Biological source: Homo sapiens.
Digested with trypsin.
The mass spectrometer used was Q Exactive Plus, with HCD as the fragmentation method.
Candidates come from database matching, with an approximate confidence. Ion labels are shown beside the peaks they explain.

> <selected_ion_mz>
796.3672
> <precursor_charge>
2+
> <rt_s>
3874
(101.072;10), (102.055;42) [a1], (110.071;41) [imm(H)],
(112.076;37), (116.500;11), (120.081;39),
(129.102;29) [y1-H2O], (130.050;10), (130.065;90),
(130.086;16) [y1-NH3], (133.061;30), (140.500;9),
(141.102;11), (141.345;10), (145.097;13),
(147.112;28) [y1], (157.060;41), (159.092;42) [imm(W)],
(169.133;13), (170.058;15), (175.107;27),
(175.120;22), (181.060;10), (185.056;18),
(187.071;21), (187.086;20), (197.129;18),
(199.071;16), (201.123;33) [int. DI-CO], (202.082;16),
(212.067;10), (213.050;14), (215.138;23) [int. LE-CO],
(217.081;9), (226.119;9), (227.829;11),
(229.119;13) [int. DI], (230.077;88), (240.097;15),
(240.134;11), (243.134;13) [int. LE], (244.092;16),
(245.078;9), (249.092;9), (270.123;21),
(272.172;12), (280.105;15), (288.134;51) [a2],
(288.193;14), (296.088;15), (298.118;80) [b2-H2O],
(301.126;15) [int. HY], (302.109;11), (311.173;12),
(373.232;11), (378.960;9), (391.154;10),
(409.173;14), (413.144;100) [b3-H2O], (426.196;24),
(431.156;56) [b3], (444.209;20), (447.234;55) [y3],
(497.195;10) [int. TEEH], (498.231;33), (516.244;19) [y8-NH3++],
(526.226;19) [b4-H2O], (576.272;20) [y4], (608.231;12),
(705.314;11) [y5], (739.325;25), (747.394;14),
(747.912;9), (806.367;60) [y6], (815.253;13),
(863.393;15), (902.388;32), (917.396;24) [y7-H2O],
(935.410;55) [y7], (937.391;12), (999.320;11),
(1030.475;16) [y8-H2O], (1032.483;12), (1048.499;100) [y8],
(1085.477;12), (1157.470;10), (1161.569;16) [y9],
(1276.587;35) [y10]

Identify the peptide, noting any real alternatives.
EWDILETEEHYK (confidence 0.99)